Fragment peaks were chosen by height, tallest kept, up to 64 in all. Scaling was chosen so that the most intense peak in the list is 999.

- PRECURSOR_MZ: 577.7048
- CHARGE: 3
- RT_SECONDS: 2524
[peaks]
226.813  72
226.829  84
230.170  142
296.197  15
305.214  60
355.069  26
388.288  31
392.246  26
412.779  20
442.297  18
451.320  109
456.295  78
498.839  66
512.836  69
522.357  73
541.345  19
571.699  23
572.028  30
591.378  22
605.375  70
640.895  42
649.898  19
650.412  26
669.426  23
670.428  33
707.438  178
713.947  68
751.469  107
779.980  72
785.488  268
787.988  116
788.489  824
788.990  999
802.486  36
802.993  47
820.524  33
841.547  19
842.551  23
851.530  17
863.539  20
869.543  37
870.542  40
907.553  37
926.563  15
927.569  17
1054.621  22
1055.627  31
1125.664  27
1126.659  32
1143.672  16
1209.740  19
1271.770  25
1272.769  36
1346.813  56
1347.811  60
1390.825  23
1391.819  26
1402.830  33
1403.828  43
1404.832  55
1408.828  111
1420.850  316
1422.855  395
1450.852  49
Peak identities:
m/z 451.32: y1
m/z 522.36: y2
m/z 650.41: y3
m/z 707.44: y4
m/z 820.52: y5
m/z 907.55: y6
m/z 670.43: y7 2+
m/z 392.25: b1
m/z 412.78: b2 2+
m/z 456.30: b3 2+
m/z 512.84: b4 2+
m/z 541.35: b5 2+
m/z 1209.74: b6
m/z 605.38: b6 2+
m/z 640.90: b7 2+
m/z 571.70: prec-H2O 3+
m/z 572.03: prec-NH3 3+
m/z 305.21: tag ion
Proposed sequence: (+304.21)-SK(+304.21)SIGQAK(+304.21) (99%)
Modifications: a TMTpro tag on the N-terminus, a TMTpro tag on K2 and a TMTpro tag on K8; Chemical formula: C58[13C]21H138N14[15N]6O21; Precursor error: +3.1 ppm; Matched intensity: 17%; Backbone bonds with an ion: 7 of 7; Precursor neutral mass: 1730.093 Da; Residues whose order the peaks leave open: none

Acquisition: Digestion protease: trypsin. MS instrument: Orbitrap Fusion Lumos.